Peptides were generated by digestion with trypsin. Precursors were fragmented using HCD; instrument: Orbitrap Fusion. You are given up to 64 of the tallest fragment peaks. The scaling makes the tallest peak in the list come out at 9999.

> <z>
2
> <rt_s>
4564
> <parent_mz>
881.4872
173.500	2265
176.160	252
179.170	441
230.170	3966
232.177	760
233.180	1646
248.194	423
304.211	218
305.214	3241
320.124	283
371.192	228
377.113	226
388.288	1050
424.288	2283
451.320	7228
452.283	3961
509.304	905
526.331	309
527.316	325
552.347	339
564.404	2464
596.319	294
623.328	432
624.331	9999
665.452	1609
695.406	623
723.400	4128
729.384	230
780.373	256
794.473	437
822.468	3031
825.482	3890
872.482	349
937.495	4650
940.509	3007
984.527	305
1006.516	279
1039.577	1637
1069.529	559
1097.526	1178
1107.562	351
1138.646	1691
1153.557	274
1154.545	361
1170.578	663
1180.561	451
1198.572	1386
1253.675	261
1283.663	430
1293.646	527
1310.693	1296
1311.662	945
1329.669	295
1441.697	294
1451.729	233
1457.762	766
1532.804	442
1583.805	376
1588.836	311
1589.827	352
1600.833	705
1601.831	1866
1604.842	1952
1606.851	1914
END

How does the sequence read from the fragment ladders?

Precursor: m/z 881.4872; charge: 2+; neutral mass: 1760.960 Da.

The y ladder begins at 19.018 (water plus a proton) and is read from the C-terminus:
y1 451.320: +432.302 = K(+304.21)
y2 564.404: +113.084 = L/I
y3 665.452: +101.048 = T
y4 825.482: +160.030 = C(+57.02)
y5 940.509: +115.027 = D
y6 1039.577: +99.068 = V
y7 1138.646: +99.069 = V
y8 1253.675: +115.029 = D
y9 1310.693: +57.018 = G
Delta mass, final y ion to intact peptide (MH+): 451.27 = F with the terminal +304.21

b series from the N-terminal end, starting value H+ (1.007):
b1 452.283: +451.276 = F with the terminal +304.21
b2 509.304: +57.021 = G
b3 624.331: +115.027 = D
b4 723.400: +99.069 = V
b5 822.468: +99.068 = V
b6 937.495: +115.027 = D
b7 1097.526: +160.031 = C(+57.02)
b8 1198.572: +101.046 = T
b9 1311.662: +113.090 = L/I
From the end of the b ladder to the whole peptide (MH+, less water): 432.29 = K(+304.21)

(tmtpro)-FGDVVDC(cam)TLK(tmtpro) matches; calculated mass 1760.963 Da. Note that the steps do not separate L from I.

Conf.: 99%
Assigned peaks: 305.214 intact tag, 371.192 int. GDVV, 377.113 int. DC(cam)T, 424.288 a1, 451.320 y1, 452.283 b1, 509.304 b2, 564.404 y2, 624.331 b3, 665.452 y3, 695.406 a4, 723.400 b4, 794.473 a5, 822.468 b5, 825.482 y4, 872.482 p-H2O++, 937.495 b6, 940.509 y5, 1039.577 y6, 1069.529 a7, 1097.526 b7, 1138.646 y7, 1170.578 a8, 1180.561 b8-H2O, 1198.572 b8, 1253.675 y8, 1283.663 a9, 1293.646 b9-H2O, 1310.693 y9, 1311.662 b9